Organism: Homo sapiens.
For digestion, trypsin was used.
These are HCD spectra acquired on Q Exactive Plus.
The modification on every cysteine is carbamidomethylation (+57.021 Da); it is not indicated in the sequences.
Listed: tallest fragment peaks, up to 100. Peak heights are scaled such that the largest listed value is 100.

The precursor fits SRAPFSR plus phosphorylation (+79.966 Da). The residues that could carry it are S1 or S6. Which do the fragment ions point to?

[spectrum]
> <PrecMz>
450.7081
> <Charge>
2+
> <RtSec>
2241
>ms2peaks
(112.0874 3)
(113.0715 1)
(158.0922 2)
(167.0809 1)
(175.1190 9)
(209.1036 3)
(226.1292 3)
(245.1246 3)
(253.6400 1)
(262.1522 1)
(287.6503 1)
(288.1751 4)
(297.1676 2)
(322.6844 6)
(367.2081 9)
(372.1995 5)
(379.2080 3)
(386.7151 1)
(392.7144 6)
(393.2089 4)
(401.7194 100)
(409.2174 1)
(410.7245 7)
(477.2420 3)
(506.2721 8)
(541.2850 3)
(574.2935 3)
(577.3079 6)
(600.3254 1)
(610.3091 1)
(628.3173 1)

S(+79.97)RAPFSR, modified at S1. With the modification on S1 there is a fit to y6++ at 367.2081, y4 at 506.2721 and y5 at 577.3079; with it on S6 there is not.

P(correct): 99%
Identified fragments:
401.7194 precursor-H3PO4++
367.2081 y6++
175.1190 y1
506.2721 y4
577.3079 y5
226.1292 b2-H3PO4
541.2850 b5-H3PO4
112.0874 immonium R-NH3
245.1246 y2-NH3
158.0922 y1-NH3
297.1676 b3-H3PO4
628.3173 b6-H3PO4
253.6400 y4++
409.2174 y3
262.1522 y2